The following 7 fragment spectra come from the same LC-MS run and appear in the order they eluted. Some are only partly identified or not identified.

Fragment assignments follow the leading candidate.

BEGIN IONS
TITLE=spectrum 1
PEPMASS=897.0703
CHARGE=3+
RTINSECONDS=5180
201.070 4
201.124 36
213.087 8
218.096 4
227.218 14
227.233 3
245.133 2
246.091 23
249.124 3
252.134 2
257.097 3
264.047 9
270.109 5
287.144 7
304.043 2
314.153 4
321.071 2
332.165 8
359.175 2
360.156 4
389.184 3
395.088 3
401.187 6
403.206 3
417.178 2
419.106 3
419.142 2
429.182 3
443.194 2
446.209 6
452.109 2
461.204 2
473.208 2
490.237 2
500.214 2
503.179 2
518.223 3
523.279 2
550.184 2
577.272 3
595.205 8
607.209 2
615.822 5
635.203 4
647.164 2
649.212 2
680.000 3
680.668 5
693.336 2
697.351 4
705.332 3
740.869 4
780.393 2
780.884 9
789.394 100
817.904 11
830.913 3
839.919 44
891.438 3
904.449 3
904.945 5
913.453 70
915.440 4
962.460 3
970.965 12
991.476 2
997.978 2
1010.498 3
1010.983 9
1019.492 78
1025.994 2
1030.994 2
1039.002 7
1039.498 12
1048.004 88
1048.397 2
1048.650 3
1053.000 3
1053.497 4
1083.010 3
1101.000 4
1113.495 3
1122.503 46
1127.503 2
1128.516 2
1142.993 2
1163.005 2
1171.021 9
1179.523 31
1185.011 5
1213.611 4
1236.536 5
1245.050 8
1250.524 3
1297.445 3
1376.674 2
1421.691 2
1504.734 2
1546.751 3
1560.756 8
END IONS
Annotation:
m/z 403.206: y5+
m/z 490.237: y6+ +S
m/z 577.272: y7+ +S
m/z 705.332: y8+ +Q
m/z 523.279: y11++ +LGR[+14.0157]
m/z 615.822: y13++ +AN
m/z 697.351: y14++ +Y
m/z 740.869: y15++ +S
m/z 789.394: y16++ +P
m/z 839.919: y17++ +T
m/z 913.453: y18++ +F
m/z 970.965: y19++ +D
m/z 1019.492: y20++ +P
m/z 1048.004: y21++ +G
m/z 1122.503: y22++ +C[+45.9877]
m/z 1179.523: y23++ +N
m/z 1245.050: y24++ +M
m/z 201.124: b2+ +SL
m/z 332.165: b3+ +M
m/z 446.209: b4+ +N
m/z 595.205: b5+ +C[+45.9877]
m/z 473.208: y6-NH3+
m/z 915.440: y10-NH3+
m/z 1213.611: y13-NH3+
m/z 1376.674: y14-NH3+
m/z 1560.756: y16-NH3+
m/z 780.393: y16-H2O++
m/z 780.884: y16-NH3++
m/z 830.913: y17-H2O++
m/z 904.449: y18-H2O++
m/z 904.945: y18-NH3++
m/z 962.460: y19-NH3++
m/z 1010.983: y20-NH3++
m/z 1039.002: y21-H2O++
m/z 1039.498: y21-NH3++
m/z 1113.495: y22-H2O++
m/z 1171.021: y23-NH3++
m/z 1236.536: y24-NH3++
m/z 314.153: b3-H2O+
m/z 429.182: b4-NH3+
m/z 635.203: b6-NH3+
m/z 213.087: int(PD)
m/z 218.096: int(MN-CO)
m/z 245.133: int(LM)
m/z 246.091: int(MN)
m/z 249.124: int(FT)
m/z 264.047: int(NC[+45.9877])
m/z 270.109: int(GPD)
m/z 321.071: int(NC[+45.9877]G)
m/z 359.175: int(LMN)
m/z 360.156: int(PDF)
m/z 395.088: int(MNC[+45.9877])
m/z 417.178: int(GPDF)
m/z 419.106: int(C[+45.9877]GPD)
m/z 452.109: int(MNC[+45.9877]G)
m/z 461.204: int(PDFT)
Assignment: SLMNC[+45.9877]GPDFTPSYANLGR[+14.0157]QSSGGGGR [low, 40%]

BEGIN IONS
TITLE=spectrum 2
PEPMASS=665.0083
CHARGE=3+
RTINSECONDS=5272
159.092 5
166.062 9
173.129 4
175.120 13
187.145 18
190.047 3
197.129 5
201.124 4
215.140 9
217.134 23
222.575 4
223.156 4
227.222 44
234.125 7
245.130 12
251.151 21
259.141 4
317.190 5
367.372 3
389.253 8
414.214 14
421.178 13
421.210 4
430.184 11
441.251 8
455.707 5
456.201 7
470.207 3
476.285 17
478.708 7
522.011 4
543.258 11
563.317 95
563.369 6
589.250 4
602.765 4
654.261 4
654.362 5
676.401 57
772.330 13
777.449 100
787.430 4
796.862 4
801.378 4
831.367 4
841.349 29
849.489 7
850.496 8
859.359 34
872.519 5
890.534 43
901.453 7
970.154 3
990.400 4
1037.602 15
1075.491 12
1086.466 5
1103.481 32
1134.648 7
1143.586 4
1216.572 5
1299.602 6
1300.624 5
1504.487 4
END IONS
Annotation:
m/z 175.120: y1+ +R
m/z 389.253: y3+ +IT
m/z 476.285: y4+ +S
m/z 563.317: y5+ +S
m/z 676.401: y6+ +I
m/z 777.449: y7+ +T
m/z 890.534: y8+ +L
m/z 1037.602: y9+ +F
m/z 1134.648: y10+ +P
m/z 251.151: b2+ +IH
m/z 414.214: b3+ +Y
m/z 543.258: b4+ +E
m/z 772.330: b6+ +NN[+0.9840]
m/z 859.359: b7+ +S
m/z 430.184: b7++
m/z 478.708: b8++ +P
m/z 1103.481: b9+ +F
m/z 1216.572: b10+ +L
m/z 259.141: y2-NH3+
m/z 872.519: y8-H2O+
m/z 841.349: b7-H2O+
m/z 421.178: b7-H2O++
m/z 1086.466: b9-NH3+
m/z 1299.602: b11-H2O+
m/z 223.156: a2+
m/z 831.367: a7+
m/z 1075.491: a9+
m/z 173.129: int(IS-CO)
m/z 187.145: int(LT-CO)
m/z 197.129: int(LT-H2O)
m/z 201.124: int(IS)
m/z 215.140: int(LT)
m/z 217.134: int(PF-CO)
m/z 245.130: int(PF)
Assignment: IHYENN[+0.9840]SPFLTISSITR [low, 50%]; or IHYEN[+0.9840]NSPFLTISSITR [low, 50%]
These differ only in where the modification sits.

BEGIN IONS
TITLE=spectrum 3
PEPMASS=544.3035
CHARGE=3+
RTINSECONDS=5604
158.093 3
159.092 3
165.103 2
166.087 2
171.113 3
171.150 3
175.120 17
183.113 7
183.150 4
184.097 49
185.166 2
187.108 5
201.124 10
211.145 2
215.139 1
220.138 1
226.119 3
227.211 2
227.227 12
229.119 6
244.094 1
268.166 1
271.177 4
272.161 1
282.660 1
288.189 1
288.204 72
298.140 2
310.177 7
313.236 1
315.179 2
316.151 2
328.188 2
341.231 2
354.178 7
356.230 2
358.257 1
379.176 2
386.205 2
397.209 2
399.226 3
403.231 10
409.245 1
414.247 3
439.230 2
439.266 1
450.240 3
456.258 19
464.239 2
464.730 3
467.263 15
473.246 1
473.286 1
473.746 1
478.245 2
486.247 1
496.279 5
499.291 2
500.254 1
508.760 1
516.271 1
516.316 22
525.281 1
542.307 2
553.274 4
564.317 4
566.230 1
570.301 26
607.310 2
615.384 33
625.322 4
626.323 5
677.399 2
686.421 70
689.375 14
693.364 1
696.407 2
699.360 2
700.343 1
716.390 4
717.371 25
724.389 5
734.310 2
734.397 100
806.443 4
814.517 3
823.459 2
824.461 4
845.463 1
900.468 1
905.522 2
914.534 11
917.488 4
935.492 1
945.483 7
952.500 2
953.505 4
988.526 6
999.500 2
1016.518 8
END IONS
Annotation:
m/z 310.177: y2+ +YK
m/z 409.245: y3+ +V
m/z 496.279: y4+ +S
m/z 625.322: y5+ +E
m/z 724.389: y6+ +V
m/z 823.459: y7+ +V
m/z 952.500: y8+ +E
m/z 211.145: b2+ +LP
m/z 268.166: b3+ +G
m/z 467.263: b5+ +AQ
m/z 564.317: b6+ +P
m/z 677.399: b7+ +L
m/z 806.443: b8+ +E
m/z 607.310: y5-H2O+
m/z 403.231: y7-H2O++
m/z 450.240: b5-NH3+
m/z 183.150: a2+
m/z 439.266: a5+
m/z 626.323: y5+ isotope
m/z 824.461: y7+ isotope
m/z 953.505: y8+ isotope
Assignment: LPGAQPLEVVESVYK via the M+2 peak [high, 90%]

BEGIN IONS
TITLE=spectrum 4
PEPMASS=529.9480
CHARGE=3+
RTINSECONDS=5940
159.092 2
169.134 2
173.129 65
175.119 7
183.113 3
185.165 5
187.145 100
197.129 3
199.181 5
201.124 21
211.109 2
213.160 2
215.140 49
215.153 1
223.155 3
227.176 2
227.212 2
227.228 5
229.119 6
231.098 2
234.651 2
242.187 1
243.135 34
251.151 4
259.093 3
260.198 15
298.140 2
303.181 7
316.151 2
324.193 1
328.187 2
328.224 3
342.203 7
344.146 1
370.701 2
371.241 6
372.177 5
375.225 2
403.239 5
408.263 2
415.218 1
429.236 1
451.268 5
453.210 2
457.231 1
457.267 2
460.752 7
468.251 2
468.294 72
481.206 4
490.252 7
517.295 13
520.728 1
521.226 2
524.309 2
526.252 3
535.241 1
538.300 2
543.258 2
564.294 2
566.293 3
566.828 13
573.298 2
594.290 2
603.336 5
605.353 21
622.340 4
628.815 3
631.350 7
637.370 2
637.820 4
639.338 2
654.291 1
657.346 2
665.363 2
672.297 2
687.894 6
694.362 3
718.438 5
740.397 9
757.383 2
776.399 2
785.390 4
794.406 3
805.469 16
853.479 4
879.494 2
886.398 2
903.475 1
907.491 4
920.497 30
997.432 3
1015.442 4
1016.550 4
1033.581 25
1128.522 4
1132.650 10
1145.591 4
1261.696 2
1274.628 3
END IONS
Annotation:
m/z 260.198: y2+ +LK
m/z 375.225: y3+ +D
m/z 490.252: y4+ +N[+0.9840]
m/z 603.336: y5+ +I
m/z 740.397: y6+ +H
m/z 370.701: y6++
m/z 853.479: y7+ +L
m/z 1016.550: y8+ +Y
m/z 1145.591: y9+ +E
m/z 573.298: y9++
m/z 1274.628: y10+ +E
m/z 637.820: y10++
m/z 694.362: y11++ +I
m/z 201.124: b2+ +SI
m/z 242.187: y2-H2O+
m/z 564.294: y9-H2O++
m/z 628.815: y10-H2O++
m/z 183.113: b2-H2O+
m/z 173.129: a2+
m/z 344.146: int(IN[+0.9840]D)
m/z 372.177: int(IEE)
m/z 457.231: int(IN[+0.9840]DL)
m/z 481.206: int(HIN[+0.9840]D)
m/z 535.241: int(IEEY)
m/z 543.258: int(EYLH)
Assignment: SIIEEYLHIN[+0.9840]DLK [very high, 99%]

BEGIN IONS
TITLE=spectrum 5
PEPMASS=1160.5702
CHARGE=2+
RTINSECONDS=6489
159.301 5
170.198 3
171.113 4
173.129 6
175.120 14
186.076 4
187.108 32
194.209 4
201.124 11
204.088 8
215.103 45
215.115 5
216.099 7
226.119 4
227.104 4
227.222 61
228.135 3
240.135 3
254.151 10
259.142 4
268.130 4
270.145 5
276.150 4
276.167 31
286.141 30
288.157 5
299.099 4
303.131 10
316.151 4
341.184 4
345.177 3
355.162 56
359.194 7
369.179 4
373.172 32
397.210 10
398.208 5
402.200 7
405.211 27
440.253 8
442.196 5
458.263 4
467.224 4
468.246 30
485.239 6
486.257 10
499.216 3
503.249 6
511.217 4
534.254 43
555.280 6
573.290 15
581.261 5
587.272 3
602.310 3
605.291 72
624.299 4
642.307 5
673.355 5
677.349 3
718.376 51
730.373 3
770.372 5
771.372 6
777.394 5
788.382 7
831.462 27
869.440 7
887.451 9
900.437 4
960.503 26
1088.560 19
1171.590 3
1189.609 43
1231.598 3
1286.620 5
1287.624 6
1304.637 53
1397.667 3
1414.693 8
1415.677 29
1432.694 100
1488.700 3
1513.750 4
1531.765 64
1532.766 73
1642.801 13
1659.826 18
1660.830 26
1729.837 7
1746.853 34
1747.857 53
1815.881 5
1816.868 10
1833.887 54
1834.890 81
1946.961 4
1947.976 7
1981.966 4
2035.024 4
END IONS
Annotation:
m/z 175.120: y1+ +R
m/z 276.167: y2+ +T
m/z 405.211: y3+ +E
m/z 534.254: y4+ +E
m/z 605.291: y5+ +A
m/z 718.376: y6+ +L
m/z 831.462: y7+ +L
m/z 960.503: y8+ +E
m/z 1088.560: y9+ +Q
m/z 1189.609: y10+ +T
m/z 1304.637: y11+ +D
m/z 1432.694: y12+ +Q
m/z 1531.765: y13+ +V
m/z 1659.826: y14+ +Q
m/z 1746.853: y15+ +S
m/z 1833.887: y16+ +S
m/z 1946.961: y17+ +L
m/z 215.103: b2+ +DV
m/z 286.141: b3+ +A
m/z 373.172: b4+ +S
m/z 486.257: b5+ +L
m/z 573.290: b6+ +S
m/z 788.382: b8+ +SQ
m/z 887.451: b9+ +V
m/z 259.142: y2-NH3+
m/z 1171.590: y10-H2O+
m/z 1286.620: y11-H2O+
m/z 1414.693: y12-H2O+
m/z 1415.677: y12-NH3+
m/z 1513.750: y13-H2O+
m/z 1642.801: y14-NH3+
m/z 1729.837: y15-NH3+
m/z 1815.881: y16-H2O+
m/z 1816.868: y16-NH3+
m/z 268.130: b3-H2O+
m/z 355.162: b4-H2O+
m/z 468.246: b5-H2O+
m/z 555.280: b6-H2O+
m/z 642.307: b7-H2O+
m/z 770.372: b8-H2O+
m/z 869.440: b9-H2O+
m/z 187.108: a2+
m/z 345.177: a4+
m/z 458.263: a5+
m/z 171.113: int(VA)
m/z 173.129: int(SL-CO)
m/z 201.124: int(SL)
m/z 216.099: int(SQ)
m/z 228.135: int(QV)
m/z 270.145: int(SLS-H2O)
m/z 288.157: int(SLS)
m/z 303.131: int(SSQ)
m/z 359.194: int(ASLS)
m/z 402.200: int(SSQV)
m/z 771.372: b8-H2O+ isotope
m/z 1287.624: y11-H2O+ isotope
m/z 1532.766: y13+ isotope
m/z 1660.830: y14+ isotope
m/z 1747.857: y15+ isotope
m/z 1834.890: y16+ isotope
m/z 1947.976: y17+ isotope
Assignment: DVASLSSQVQDTQELLAEETR via the M+1 peak [very high, 99%]

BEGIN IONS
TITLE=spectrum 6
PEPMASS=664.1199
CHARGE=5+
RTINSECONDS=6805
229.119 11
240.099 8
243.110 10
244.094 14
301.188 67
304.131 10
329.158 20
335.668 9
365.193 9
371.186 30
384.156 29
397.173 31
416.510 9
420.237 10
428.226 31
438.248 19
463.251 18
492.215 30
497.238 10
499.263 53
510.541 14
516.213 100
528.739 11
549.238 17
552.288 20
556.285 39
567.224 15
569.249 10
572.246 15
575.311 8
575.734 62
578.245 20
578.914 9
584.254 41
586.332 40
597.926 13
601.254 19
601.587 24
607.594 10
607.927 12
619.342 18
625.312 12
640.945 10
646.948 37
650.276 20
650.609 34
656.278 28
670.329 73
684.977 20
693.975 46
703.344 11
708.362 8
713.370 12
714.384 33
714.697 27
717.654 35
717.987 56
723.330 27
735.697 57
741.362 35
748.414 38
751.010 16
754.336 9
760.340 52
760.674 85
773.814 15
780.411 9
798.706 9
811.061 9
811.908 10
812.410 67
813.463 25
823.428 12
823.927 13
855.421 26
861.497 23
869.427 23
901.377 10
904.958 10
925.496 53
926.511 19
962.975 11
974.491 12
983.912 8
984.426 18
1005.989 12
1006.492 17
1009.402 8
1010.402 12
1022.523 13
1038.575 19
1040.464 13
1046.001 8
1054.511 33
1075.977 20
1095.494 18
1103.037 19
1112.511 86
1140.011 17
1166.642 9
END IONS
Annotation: -
Assignment: unknown

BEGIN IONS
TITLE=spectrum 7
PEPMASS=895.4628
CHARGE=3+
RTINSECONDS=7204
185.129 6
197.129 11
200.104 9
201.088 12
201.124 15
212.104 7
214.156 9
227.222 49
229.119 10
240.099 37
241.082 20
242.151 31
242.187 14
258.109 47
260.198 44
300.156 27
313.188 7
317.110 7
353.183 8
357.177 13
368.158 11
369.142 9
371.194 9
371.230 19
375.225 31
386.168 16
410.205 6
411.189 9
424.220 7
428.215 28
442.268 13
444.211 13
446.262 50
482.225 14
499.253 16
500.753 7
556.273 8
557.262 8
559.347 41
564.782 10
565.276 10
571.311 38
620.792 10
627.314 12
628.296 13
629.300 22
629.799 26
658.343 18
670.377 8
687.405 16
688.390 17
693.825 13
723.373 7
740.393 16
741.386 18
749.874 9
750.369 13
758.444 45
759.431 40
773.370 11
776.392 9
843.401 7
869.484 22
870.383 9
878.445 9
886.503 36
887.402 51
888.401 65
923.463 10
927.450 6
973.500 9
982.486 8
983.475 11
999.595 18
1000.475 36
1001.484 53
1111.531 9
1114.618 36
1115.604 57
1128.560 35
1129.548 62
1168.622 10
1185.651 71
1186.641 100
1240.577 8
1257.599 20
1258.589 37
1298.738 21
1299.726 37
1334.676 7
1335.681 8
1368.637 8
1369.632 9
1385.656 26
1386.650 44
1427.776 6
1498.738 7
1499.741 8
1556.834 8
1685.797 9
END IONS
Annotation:
m/z 260.198: y2+ +LK
m/z 375.225: y3+ +D
m/z 446.262: y4+ +A
m/z 559.347: y5+ +I
m/z 687.405: y6+ +Q
m/z 758.444: y7+ +A
m/z 886.503: y8+ +Q
m/z 999.595: y9+ +L
m/z 1114.618: y10+ +D
m/z 1185.651: y11+ +A
m/z 1298.738: y12+ +I
m/z 242.187: b2+ +KL
m/z 371.230: b3+ +E
m/z 442.268: b4+ +A
m/z 571.311: b5+ +E
m/z 658.343: b6+ +S
m/z 773.370: b7+ +N[+0.9840]
m/z 888.401: b8+ +D
m/z 1001.484: b9+ +L
m/z 1129.548: b10+ +Q
m/z 565.276: b10++
m/z 1258.589: b11+ +E
m/z 629.799: b11++
m/z 1386.650: b12+ +Q
m/z 693.825: b12++
m/z 1499.741: b13+ +I
m/z 750.369: b13++
m/z 1685.797: b15+ +AD
m/z 843.401: b15++
m/z 670.377: y6-NH3+
m/z 869.484: y8-NH3+
m/z 1168.622: y11-NH3+
m/z 870.383: b8-H2O+
m/z 983.475: b9-H2O+
m/z 1111.531: b10-H2O+
m/z 556.273: b10-H2O++
m/z 1240.577: b11-H2O+
m/z 620.792: b11-H2O++
m/z 1368.637: b12-H2O+
m/z 185.129: int(IA)
m/z 200.104: int(QA)
m/z 201.088: int(EA)
m/z 201.124: int(DL-CO)
m/z 214.156: int(LQ-CO)
m/z 229.119: int(DL)
m/z 240.099: int(QE-H2O)
m/z 242.151: int(LQ)
m/z 258.109: int(QE)
m/z 300.156: int(IAD)
m/z 313.188: int(QIA)
m/z 353.183: int(LQE-H2O)
m/z 357.177: int(DLQ)
m/z 368.158: int(QEQ-H2O)
m/z 371.194: int(LQE)
m/z 386.168: int(QEQ)
m/z 428.215: int(QIAD)
m/z 499.253: int(LQEQ)
m/z 1369.632: b12-H2O+ isotope
Assignment: KLEAESN[+0.9840]DLQEQIADLQAQIADLK [moderate, 65%]; or KLEAESNDLQEQ[+0.9840]IADLQAQIADLK [very low, 30%]
These differ only in where the modification sits.

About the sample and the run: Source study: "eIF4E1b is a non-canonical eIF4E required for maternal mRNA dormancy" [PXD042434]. Organism of origin: Danio rerio. Anti-GFP agarose immunoprecipitation from oocyte or embryo lysates, on-bead tryptic digestion; nanoLC (PepMap C18, 120 min gradient) on Orbitrap Exploris 480 or Orbitrap Eclipse with FAIMS, data-dependent acquisition. Peptides were generated by digestion with trypsin. Acquired with HCD fragmentation.